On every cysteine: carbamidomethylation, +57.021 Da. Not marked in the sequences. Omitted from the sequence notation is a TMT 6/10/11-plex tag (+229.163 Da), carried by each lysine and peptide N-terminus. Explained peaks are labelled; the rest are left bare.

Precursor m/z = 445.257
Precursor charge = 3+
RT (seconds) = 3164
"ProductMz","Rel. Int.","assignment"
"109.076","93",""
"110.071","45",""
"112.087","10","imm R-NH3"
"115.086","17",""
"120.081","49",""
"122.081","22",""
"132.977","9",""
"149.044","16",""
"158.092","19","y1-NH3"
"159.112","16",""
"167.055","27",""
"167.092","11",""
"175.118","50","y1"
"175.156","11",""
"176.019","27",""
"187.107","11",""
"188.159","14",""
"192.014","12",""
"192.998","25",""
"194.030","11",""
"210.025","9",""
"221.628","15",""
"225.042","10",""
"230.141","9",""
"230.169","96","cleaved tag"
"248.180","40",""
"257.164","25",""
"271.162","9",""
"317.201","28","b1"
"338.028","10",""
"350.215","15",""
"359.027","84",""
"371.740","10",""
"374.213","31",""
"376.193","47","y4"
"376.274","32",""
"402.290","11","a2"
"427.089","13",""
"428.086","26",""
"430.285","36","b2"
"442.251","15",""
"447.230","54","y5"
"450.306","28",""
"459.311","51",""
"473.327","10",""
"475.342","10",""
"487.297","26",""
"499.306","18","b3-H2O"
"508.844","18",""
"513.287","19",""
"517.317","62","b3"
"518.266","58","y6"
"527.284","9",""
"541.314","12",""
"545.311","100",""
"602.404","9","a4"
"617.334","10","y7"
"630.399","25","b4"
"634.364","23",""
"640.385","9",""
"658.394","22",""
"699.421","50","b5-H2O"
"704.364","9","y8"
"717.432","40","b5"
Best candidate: SISISVAAGGSR
Est. probability: 0.99
Other contenders: n/a
PTMs: only the fixed ones; Matched intensity: 36%; Cleavages seen: 9 of 11; Protein: Keratin, type II cytoskeletal 2 oral (Krt76, Q3UV17); Observed mass: 1332.749 Da; Order not fixed by the main ion series: G9-S11

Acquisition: Species of origin: Mus musculus. Sample conditions: material: CD4+ T cell blasts; extract: streptavidin affinity purification; mixed: p110δ-AviTag vs control pull-down, unstimulated vs TCR-stimulated. The protease used was trypsin. Fragmentation was carried out by HCD, with Q Exactive Plus as the instrument.